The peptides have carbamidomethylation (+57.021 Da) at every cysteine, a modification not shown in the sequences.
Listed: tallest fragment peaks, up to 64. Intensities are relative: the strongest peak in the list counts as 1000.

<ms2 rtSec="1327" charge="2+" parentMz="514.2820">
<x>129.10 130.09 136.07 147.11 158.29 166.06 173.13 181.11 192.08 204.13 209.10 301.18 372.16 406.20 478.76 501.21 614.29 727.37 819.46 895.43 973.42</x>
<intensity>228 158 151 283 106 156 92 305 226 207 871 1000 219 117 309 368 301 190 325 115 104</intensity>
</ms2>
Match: AHYEILPGK, firm
Mods: none
Calculated monoisotopic mass: 1026.5498 Da
Error: -0.4 ppm
Intensity explained: 86%
Order not shown by the fragments: none
What each peak is: y3 301.18, b2 209.10, b4 501.21, y7 819.46, y8(2+) 478.76, a2 181.11, b5 614.29, y1 147.11, y1-18 129.10, b3 372.16, y2 204.13, b6 727.37, y1-17 130.09, imm Y 136.07, int. YEI 406.20

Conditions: Protein cleavage by trypsin. The instrument in this experiment was Orbitrap Exploris 480; ions were fragmented by HCD.